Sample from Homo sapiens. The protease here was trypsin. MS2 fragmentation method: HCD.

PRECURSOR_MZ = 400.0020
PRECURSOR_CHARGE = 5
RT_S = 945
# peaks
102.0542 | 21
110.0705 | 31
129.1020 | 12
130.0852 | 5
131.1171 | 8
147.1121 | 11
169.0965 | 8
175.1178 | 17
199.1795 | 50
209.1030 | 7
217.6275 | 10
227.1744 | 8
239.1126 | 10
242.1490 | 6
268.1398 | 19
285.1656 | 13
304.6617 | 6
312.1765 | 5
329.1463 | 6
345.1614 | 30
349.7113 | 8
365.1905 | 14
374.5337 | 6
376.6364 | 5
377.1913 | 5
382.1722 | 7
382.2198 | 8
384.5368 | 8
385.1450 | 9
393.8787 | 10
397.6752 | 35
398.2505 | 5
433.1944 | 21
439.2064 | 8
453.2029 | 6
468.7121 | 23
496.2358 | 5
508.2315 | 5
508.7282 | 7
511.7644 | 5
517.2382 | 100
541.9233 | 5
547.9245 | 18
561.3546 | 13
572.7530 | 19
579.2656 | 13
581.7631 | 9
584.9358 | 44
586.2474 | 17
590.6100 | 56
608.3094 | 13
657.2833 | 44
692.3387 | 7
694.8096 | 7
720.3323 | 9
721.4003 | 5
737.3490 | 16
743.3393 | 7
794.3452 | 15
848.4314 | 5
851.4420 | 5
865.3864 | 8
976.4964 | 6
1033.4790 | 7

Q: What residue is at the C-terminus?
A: Arginine, i.e. R.

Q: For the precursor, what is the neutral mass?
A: (m/z − 1.00728) × 5 = 1994.974 Da.

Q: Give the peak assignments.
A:
ion	m/z
y9²⁺	517.2382
y15³⁺	590.6100
a2	199.1795
y5	657.2833
y6²⁺	397.6752
imm(H)	110.0705
y9³⁺	345.1614
y8²⁺	468.7121
imm(E)	102.0542
y7²⁺	433.1944
y10-H2O²⁺	572.7530
y14³⁺	547.9245
y4	586.2474
y1	175.1178
y6	794.3452
QR internal	285.1656
y10²⁺	581.7631
PA internal	169.0965
y7	865.3864
b2	227.1744
QRP internal	382.2198
y9-NH3²⁺	508.7282
y12²⁺	694.8096
y13²⁺	743.3393
y9	1033.4790
AH internal	209.1030
LQ internal	242.1490
y5²⁺	329.1463
y2	312.1765
PAAH internal	377.1913
LQR internal	398.2505

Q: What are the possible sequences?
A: LLQRPPEEPAAHANC[+57.0215]HR
Confidence in the match: high